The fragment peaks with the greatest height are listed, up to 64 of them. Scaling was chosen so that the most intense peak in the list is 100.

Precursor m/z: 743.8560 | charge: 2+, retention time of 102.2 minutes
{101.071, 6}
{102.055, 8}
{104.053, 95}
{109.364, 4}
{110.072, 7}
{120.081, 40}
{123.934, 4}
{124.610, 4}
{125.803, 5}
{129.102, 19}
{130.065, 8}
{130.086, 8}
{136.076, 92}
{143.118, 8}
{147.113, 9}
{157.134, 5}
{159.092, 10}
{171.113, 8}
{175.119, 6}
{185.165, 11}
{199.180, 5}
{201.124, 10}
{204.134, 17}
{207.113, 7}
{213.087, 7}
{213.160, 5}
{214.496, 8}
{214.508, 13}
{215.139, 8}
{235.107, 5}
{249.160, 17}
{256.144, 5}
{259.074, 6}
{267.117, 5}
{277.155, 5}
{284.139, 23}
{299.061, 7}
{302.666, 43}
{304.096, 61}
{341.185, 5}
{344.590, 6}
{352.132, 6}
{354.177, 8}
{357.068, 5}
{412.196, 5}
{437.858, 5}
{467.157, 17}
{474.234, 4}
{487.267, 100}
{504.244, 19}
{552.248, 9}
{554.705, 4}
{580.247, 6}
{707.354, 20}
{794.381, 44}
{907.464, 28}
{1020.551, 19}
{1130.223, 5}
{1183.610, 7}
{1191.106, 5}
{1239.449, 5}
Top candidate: DGMYLISGYPWGK
Conf.: 0.99
Modifications: none
Elemental formula: C70H99N15O19S
Theoretical neutral mass: 1485.6962 Da
Precursor error: +0.8 ppm
Intensity explained: 67%
Bond coverage: 8 of 12
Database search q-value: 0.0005
Marked peaks: 147.113 -> y1; 204.134 -> y2; 487.267 -> y4; 707.354 -> y6; 354.177 -> y6^2; 794.381 -> y7; 907.464 -> y8; 1020.551 -> y9; 1183.610 -> y10; 304.096 -> b3; 467.157 -> b4; 580.247 -> b5; 129.102 -> y1-H2O; 130.086 -> y1-NH3; 552.248 -> a5; 201.124 -> int IS; 249.160 -> int YL-CO; 256.144 -> int PW-CO; 277.155 -> int YL; 284.139 -> int PW; 352.132 -> int GMY; 104.053 -> immonium M; 136.076 -> immonium Y; 159.092 -> immonium W

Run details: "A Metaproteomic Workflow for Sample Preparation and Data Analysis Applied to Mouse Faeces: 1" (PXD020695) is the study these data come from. Sample conditions: organism: mouse gut metagenome; material: faeces. Protease: trypsin. Tandem mass spectra were obtained on Q Exactive HF by means of HCD fragmentation.